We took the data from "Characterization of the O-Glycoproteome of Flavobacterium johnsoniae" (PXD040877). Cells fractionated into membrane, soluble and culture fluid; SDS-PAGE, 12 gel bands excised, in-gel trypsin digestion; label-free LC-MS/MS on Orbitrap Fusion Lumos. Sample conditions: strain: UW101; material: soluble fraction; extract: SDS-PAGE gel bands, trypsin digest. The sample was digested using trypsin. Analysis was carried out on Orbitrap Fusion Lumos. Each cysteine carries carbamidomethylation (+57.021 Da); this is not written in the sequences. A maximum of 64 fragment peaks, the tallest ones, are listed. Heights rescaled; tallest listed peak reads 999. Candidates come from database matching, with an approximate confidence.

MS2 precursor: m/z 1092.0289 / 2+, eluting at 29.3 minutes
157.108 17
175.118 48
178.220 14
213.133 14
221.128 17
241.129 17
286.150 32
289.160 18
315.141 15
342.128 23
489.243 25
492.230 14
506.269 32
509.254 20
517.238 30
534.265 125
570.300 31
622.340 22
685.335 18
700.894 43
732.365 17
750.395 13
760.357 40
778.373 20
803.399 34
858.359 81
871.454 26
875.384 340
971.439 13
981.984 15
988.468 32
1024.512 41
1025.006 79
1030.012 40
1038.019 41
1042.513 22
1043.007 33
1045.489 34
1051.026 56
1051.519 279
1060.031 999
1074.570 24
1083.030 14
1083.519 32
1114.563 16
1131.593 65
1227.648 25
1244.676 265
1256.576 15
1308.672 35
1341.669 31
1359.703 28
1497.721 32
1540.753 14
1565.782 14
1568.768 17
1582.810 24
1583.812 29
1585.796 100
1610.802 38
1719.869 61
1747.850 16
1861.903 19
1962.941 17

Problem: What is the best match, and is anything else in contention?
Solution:
1) RTFEPEDIGPNIQLHM(ox)NR (prob. 99%)

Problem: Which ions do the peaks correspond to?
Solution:
y1-H2O: 157.108
y1: 175.118
b2-NH3: 241.129
y2: 289.160
int(PED): 342.128
a4: 506.269
y4-CH4SO: 509.254
b4-NH3: 517.238
b4: 534.265
y5-CH4SO: 622.340
b12^2: 685.335
a6: 732.365
y6-CH4SO: 750.395
b6: 760.357
b7-NH3: 858.359
b7: 875.384
b8-NH3: 971.439
b8: 988.468
b9: 1045.489
prec-CH4SO^2: 1060.031
y9-CH4SO: 1074.570
prec-H2O^2: 1083.030
prec-NH3^2: 1083.519
y10-CH4SO: 1131.593
y11-CH4SO: 1244.676
b11: 1256.576
y11: 1308.672
y12-CH4SO: 1359.703
b13: 1497.721
a14: 1582.810
a14 13C: 1583.812
y14-CH4SO: 1585.796
b14: 1610.802
a15: 1719.869
b15: 1747.850
y16-CH4SO: 1861.903
y17-CH4SO: 1962.941

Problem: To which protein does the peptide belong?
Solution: NADH dehydrogenase subunit G (nuoG, A5FKK1), residues 139 to 156.

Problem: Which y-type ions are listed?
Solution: y1, y2 and y11.

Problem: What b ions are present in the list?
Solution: b4, b6, b7, b8, b9, b11, b12, b13, b14 and b15.

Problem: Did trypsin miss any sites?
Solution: The number of missed sites is 1: after R1.